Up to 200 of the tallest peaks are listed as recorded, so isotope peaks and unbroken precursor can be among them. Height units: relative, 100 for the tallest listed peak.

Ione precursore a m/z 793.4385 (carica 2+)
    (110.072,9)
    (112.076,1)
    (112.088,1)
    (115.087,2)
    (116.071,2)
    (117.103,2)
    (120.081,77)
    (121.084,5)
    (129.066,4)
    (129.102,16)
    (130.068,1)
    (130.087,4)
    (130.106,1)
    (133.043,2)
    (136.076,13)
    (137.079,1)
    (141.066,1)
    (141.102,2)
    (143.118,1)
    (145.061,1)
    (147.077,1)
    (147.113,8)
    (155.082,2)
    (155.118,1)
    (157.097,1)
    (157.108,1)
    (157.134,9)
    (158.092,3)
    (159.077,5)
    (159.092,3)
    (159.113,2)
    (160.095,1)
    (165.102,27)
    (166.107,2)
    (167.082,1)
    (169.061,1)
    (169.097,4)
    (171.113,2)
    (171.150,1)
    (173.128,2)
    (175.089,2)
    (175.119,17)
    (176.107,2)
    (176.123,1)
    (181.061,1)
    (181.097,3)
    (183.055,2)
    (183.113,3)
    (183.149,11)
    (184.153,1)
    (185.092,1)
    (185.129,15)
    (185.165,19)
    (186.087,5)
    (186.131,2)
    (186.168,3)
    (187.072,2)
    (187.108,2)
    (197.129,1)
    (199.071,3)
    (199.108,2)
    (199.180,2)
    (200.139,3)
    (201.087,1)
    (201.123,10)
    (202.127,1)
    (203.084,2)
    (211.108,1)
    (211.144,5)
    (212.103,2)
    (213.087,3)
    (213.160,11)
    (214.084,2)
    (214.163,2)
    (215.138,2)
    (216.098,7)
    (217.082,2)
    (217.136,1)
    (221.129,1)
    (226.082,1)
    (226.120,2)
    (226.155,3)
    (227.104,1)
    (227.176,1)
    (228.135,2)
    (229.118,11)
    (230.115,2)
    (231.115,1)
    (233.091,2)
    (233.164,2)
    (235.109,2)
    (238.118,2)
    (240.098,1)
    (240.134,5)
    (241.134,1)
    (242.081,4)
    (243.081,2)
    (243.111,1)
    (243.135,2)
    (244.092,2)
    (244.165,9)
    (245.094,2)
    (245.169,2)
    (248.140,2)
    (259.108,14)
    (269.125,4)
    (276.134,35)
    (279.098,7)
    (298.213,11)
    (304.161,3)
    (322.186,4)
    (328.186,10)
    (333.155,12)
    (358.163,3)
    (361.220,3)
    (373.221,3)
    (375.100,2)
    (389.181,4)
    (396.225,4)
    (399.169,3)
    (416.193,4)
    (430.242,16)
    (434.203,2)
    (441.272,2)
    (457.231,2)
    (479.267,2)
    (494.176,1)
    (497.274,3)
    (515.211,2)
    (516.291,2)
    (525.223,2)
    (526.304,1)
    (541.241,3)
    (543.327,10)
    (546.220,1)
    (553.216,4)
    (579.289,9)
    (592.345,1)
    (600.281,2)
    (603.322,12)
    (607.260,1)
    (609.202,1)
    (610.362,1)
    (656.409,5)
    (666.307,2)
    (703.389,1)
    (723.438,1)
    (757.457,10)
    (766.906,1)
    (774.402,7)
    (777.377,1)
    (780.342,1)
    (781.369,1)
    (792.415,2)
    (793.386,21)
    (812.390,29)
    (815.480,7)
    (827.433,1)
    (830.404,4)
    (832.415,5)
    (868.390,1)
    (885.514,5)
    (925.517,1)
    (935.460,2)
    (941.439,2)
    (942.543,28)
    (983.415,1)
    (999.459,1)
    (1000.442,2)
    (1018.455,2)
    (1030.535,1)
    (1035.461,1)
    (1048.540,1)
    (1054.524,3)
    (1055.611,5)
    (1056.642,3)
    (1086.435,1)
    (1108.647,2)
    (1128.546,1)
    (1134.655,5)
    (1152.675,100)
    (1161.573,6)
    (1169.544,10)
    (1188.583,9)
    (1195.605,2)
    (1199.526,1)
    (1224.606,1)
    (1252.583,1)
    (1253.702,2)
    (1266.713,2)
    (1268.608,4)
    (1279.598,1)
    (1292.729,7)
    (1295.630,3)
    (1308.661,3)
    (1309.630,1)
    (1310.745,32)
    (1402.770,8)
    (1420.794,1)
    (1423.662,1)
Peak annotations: 175.119 y(1) +R | 373.221 y(3) +PT | 430.242 y(4) +G | 543.327 y(5) +L | 656.409 y(6) +I | 757.457 y(7) +T | 885.514 y(8) +Q | 942.543 y(9) +G | 1055.611 y(10) +L | 1152.675 y(11) +P | 1310.745 y(13) +GT | 276.134 b(2) +FQ | 333.155 b(3) +G | 434.203 b(4) +T | 157.108 y(1)-H2O | 158.092 y(1)-NH3 | 526.304 y(5)-NH3 | 925.517 y(9)-NH3 | 1134.655 y(11)-H2O | 1292.729 y(13)-H2O | 1420.794 y(14)-H2O | 259.108 b(2)-NH3 | 416.193 b(4)-H2O | 812.390 b(8)-NH3 | 248.140 a(2) | 141.066 int(GT-H2O) | 143.118 int(LG-CO) | 155.082 int(GP) | 159.077 int(GT) | 171.113 int(LG) | 181.097 int(TP-H2O) | 183.149 int(PL-CO) | 186.087 int(QG) | 197.129 int(TI-H2O) | 199.108 int(TP) | 199.180 int(IL-CO) | 211.144 int(PL) | 212.103 int(QT-H2O) | 215.138 int(TI) | 227.176 int(IL) | 230.115 int(QT) | 396.225 int(PLGQ) | 497.274 int(PLGQT) | 112.088 R-NH3 immonium | 120.081 F immonium | 121.084 F immonium iso1 | 176.123 y(1) iso1 | 184.153 int(PL-CO) iso1
Ranked matches:
- FQGTPLGQTILGPTR (confidence 0.99)
Mods: none | Formula: C71H116N20O21 | Precursor mass error: +0.0 ppm | Share of listed intensity explained: 48% | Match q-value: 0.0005 | Protein's organism: Spodoptera frugiperda | Observed mass: 1584.862 Da

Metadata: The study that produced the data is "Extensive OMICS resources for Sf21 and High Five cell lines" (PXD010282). The study covers Spodoptera frugiperda and Trichoplusia ni. Recorded for this sample: strain: Sf21; material: cells; extract: tryptic peptides, high pH reversed-phase prefractionated; method: MaxQuant Andromeda peak list, HCD FTMS. The protease used was trypsin. The software merged each recognised isotope cluster into one peak at charge 1.